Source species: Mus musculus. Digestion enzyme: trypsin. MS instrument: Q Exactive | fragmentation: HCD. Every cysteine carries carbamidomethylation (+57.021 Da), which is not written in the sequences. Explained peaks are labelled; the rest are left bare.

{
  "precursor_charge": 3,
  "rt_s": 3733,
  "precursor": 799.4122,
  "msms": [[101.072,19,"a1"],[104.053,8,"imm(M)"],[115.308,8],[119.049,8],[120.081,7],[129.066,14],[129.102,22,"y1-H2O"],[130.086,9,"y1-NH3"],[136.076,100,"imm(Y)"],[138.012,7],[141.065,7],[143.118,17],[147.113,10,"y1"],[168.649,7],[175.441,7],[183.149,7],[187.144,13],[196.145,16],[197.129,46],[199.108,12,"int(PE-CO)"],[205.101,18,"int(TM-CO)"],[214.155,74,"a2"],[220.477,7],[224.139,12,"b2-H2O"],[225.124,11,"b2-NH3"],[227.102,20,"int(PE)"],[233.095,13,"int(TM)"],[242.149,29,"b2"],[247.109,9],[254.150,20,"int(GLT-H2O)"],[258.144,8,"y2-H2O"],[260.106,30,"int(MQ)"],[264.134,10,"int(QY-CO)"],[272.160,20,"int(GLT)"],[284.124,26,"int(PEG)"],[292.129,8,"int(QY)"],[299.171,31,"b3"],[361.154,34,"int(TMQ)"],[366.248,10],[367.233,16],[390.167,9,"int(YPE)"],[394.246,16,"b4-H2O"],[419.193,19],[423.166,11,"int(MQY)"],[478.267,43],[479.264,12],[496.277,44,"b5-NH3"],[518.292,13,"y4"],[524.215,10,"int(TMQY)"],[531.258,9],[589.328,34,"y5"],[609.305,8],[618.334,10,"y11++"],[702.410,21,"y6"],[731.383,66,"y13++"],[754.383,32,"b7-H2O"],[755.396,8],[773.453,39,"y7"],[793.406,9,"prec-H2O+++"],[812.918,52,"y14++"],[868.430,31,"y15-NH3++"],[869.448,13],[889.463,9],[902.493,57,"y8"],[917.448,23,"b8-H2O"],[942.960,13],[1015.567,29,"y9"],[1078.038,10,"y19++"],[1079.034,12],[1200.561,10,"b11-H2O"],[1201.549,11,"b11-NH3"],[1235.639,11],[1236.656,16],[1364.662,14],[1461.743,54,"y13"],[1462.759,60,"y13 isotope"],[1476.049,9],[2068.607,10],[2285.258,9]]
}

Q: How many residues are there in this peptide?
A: Peptide length = 21 residues.

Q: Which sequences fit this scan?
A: {"QLGLTMQYPEGYLEALANKEK": 0.99}

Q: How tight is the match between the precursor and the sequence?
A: Compared with the calculated m/z (799.4104), the error amounts to +2.3 ppm.